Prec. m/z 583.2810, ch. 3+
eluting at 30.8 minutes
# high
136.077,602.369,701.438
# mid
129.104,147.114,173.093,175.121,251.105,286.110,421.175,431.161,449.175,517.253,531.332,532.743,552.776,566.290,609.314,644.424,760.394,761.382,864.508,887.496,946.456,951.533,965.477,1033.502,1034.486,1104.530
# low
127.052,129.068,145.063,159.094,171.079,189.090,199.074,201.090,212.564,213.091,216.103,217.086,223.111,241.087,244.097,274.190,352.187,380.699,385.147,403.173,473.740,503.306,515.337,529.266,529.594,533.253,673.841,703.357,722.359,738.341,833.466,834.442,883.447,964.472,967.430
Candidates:
* GSQEELASWGHEYVR [high]
Modified residues: none | Chemical formula: C76H110N22O26 | Calculated monoisotopic mass: 1746.7962 Da | Mass error: +14.3 ppm | Protein: 26S proteasome non-ATPase regulatory subunit 2 (PSMD2, Q13200) | Residues: 146-160 | Organism: Homo sapiens | Specificity: one end was not made by the enzyme | Order not shown by the fragments: G1-S2, E12-Y13
Peak annotations: y1 = 175.121 | y2 = 274.190 | y4 = 566.290 | y5 = 703.357 | y5^2 = 352.187 | y6 = 760.394 | y6^2 = 380.699 | y7 = 946.456 | y7^2 = 473.740 | y8 = 1033.502 | y8^2 = 517.253 | y9 = 1104.530 | y9^2 = 552.776 | y10^2 = 609.314 | y11^2 = 673.841 | y12^2 = 738.341 | b2 = 145.063 | b2-H2O = 127.052 | immonium Y = 136.077 | immonium W = 159.094

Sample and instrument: The biological material was derived from Homo sapiens. Experimental condition: strain: HK-2; material: cells; treatment: sodium oxalate. Digested with trypsin. Instrument = Q Exactive; fragmentation = HCD.